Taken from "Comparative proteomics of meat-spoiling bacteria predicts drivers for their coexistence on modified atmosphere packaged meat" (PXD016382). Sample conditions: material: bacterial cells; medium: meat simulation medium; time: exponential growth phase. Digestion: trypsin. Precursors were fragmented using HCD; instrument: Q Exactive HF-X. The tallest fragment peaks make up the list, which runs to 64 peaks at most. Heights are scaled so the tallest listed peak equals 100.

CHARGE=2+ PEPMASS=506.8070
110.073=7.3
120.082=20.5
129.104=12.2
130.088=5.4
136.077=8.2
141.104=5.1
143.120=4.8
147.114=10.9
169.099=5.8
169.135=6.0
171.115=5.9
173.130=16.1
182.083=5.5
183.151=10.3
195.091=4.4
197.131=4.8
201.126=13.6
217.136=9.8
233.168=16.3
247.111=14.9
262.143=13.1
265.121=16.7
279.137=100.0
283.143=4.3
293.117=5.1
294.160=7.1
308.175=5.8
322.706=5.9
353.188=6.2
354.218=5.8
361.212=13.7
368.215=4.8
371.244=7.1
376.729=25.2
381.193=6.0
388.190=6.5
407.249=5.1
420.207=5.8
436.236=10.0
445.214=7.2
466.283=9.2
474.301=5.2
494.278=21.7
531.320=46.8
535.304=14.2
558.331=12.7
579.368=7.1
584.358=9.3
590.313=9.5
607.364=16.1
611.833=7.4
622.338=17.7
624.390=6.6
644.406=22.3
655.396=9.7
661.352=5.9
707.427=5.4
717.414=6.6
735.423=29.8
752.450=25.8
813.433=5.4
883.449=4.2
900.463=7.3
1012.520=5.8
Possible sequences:
1. FLPANVPVR - 0.99
Monoisotopic mass: 1011.5866 Da
Matched intensity: 21%
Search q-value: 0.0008
Residues the ladder does not order: F1-L2, N5-V6, P7-R9
What each peak is:
imm. F: 120.082
a2: 233.168
PAN internal: 283.143
y3-NH3: 354.218
y7-NH3++: 368.215
y3: 371.244
y7++: 376.729
y5: 584.358
y6: 655.396
y7-NH3: 735.423
y7: 752.450